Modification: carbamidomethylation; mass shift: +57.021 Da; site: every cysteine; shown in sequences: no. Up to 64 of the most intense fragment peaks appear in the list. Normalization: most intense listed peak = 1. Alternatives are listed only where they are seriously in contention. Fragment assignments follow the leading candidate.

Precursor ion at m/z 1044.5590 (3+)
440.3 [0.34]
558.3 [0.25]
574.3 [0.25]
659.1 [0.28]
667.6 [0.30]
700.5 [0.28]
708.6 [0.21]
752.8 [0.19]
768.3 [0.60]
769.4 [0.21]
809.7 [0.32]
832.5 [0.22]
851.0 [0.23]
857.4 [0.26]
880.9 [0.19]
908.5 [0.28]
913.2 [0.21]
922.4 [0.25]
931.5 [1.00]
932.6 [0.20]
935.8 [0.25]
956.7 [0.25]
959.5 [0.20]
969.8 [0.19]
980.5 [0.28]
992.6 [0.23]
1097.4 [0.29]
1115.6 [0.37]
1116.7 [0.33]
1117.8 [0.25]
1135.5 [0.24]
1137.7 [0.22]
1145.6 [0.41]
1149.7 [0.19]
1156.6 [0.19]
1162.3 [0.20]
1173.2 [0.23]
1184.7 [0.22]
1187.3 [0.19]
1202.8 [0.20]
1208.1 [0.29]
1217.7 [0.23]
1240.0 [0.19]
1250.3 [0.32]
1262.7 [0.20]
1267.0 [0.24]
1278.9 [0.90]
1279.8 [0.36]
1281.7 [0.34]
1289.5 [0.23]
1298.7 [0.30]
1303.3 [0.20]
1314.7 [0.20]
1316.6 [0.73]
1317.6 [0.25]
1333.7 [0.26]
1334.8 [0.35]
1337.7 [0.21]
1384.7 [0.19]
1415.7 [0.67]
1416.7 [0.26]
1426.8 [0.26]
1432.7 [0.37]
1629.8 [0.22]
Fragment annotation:
mz,ion
440.3,y4
768.3,y7 +NVD
931.5,y8 +Y
1115.6,y10 +AL
1316.6,y12 +NS
1415.7,y13 +V
708.6,y13(2+)
935.8,y19(2+)
1250.3,y25(2+)
1278.9,y26(2+) +G
908.5,b8
1149.7,b11 +GLA
1262.7,b12 +L
1333.7,b13 +A
667.6,b13(2+)
1432.7,b14 +V
752.8,b15(2+) +A
809.7,b17(2+) +GG
1240.0,b25(2+)
1289.5,b26(2+) +V
1298.7,y12-18
1337.7,b27-18(2+)
558.3,b5-18 or y10(2+)
956.7,b20-18(2+) or y29-18(3+)
769.4,y7 M+1
932.6,y8 M+1
1116.7,y10 M+1
1317.6,y12 M+1
1416.7,y13 M+1
Top candidate: VFESIGKFGLALAVAGGVVNSALYNVDAGHR
Chance of being right: 99%
Could also be: nothing close
Modifications: none
Formula: C142H223N39O41
Calculated mass: 3130.6564 Da
Error: -0.4 ppm
Protein's organism: Bos taurus

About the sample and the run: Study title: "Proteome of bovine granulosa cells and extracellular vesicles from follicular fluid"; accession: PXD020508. Organism: Bos taurus. Conditions of this sample: material: granulosa cells; setting: small antral follicles 3-6 mm; extract: SDS-PAGE 10 bands, in-gel trypsin digest. Digestion enzyme: trypsin. Spectrometer: LTQ Orbitrap Velos. Fragments were measured at unit resolution, so match them within 0.5 m/z.